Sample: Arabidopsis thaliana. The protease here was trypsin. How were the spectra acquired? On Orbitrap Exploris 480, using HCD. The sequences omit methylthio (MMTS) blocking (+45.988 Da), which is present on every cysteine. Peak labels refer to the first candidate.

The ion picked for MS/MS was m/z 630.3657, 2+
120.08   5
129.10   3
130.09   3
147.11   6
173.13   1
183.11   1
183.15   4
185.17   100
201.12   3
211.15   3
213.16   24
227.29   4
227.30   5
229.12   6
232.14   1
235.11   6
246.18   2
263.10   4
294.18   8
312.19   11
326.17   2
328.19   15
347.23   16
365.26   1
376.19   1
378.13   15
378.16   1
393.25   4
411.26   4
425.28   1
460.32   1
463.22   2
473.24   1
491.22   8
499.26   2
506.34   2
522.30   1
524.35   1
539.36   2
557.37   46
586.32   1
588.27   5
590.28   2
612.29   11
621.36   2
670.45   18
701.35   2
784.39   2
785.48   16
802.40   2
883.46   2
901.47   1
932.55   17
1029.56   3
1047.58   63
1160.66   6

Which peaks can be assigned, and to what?
147.11 y1 | 246.18 y2 | 347.23 y3 | 460.32 y4 | 557.37 y5 | 670.45 y6 | 785.48 y7 | 932.55 y8 | 1047.58 y9 | 1160.66 y10 | 213.16 b2 | 328.19 b3 | 590.28 b5 | 129.10 y1-H2O | 130.09 y1-NH3 | 539.36 y5-H2O | 1029.56 y9-H2O | 185.17 a2 | 621.36 precursor-H2O++ | 173.13 internal TV-CO | 183.11 internal TV-H2O | 183.15 internal LP-CO | 201.12 internal TV | 211.15 internal LP | 229.12 internal ID | 235.11 internal DF-CO | 263.10 internal DF | 294.18 internal PIT-H2O | 312.19 internal PIT | 326.17 internal DLP | 376.19 internal IDF | 378.13 internal DFD | 411.26 internal PITV | 425.28 internal LPIT | 473.24 internal FDLP | 491.22 internal IDFD | 120.08 imm(F)

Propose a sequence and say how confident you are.
* VIDFDLPITVK (99%)

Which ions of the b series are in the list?
b2, b3 and b5.

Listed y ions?
y1, y2, y3, y4, y5, y6, y7, y8, y9 and y10.